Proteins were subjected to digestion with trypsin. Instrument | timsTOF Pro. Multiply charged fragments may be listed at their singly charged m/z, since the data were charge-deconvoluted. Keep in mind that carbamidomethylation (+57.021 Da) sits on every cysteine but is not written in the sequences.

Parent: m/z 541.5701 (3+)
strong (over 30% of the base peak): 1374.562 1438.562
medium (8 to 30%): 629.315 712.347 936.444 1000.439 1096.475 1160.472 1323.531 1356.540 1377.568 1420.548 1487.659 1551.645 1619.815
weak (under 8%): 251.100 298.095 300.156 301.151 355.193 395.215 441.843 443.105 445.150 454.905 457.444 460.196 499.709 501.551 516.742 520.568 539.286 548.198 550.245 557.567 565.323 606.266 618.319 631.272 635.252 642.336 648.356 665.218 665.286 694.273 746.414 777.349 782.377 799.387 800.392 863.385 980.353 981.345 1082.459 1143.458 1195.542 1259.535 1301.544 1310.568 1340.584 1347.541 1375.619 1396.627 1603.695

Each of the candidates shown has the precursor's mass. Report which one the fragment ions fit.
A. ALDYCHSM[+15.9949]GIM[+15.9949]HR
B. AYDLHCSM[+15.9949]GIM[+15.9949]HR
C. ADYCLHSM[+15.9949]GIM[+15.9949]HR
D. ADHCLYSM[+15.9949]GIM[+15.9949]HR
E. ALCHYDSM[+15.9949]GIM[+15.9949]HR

Answer: A

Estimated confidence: 99%
Peak assignments: {"298.095": "internal CH", "300.156": "b3", "395.215": "y3-CH4SO", "565.323": "y5-CH4SO", "629.315": "y5", "799.387": "y7-CH4SO", "863.385": "y7", "936.444": "y8-CH4SO", "1000.439": "y8", "1096.475": "y9-CH4SO", "1143.458": "y9-NH3", "1160.472": "y9", "1259.535": "y10-CH4SO", "1323.531": "y10", "1374.562": "y11-CH4SO", "1420.548": "y11-H2O", "1438.562": "y11", "1551.645": "y12"}